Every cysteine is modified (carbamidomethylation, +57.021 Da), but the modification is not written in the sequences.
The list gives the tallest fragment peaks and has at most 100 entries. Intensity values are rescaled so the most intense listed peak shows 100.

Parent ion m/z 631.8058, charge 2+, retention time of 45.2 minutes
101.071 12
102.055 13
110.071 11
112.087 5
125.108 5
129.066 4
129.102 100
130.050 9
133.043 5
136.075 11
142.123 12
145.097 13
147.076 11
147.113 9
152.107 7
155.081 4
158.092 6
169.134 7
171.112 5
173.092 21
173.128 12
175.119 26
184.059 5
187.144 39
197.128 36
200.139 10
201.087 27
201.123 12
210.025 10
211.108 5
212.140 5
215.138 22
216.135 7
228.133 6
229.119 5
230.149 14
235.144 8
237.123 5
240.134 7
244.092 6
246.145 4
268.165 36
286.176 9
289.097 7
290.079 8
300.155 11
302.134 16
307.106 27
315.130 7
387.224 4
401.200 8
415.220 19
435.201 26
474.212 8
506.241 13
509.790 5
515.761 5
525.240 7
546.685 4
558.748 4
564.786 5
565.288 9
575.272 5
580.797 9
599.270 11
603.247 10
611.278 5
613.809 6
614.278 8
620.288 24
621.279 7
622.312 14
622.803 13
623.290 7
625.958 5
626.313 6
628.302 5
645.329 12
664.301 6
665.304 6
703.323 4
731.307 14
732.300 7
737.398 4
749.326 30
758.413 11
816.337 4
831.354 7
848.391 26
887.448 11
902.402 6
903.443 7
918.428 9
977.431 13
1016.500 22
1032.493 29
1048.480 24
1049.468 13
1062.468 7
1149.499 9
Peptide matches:
- LTAEVENAKCQ (prob. 0.99)
Elemental formula: C51H87N15O20S
Calculated mass: 1261.5973 Da
Backbone bonds with an ion: 10 of 10
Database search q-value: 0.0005
Observed mass: 1261.597 Da
Order taken from the database: none
Peak identities: 187.144 a2; 197.128 b2-H2O; 268.165 b3-H2O; 749.326 y6; 307.106 y2; 435.201 y3; 848.391 y7; 620.288 y5; 1048.480 y9; 215.138 b2; 415.220 b4; 302.134 y5-NH3²⁺; 731.307 y6-H2O; 102.055 immonium E; 622.803 parent-H2O²⁺; 977.431 y8; 506.241 y4; 101.071 immonium Q; 147.076 y1; 300.155 AEV internal; 603.247 y5-NH3; 1149.499 y10; 286.176 b3; 130.050 y1-NH3; 474.212 NAKC internal; 401.200 TAEV internal; 290.079 y2-NH3; 315.130 ENA internal; 831.354 y7-NH3; 623.290 parent-NH3²⁺; 289.097 y2-H2O; 732.300 y6-NH3; 575.272 y10²⁺; 133.043 immonium C(cam); 129.066 y1-H2O; 387.224 a4

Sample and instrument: Species listed for the study: Homo sapiens and Mus musculus. Protease: trypsin. What were the spectra measured on? Q Exactive.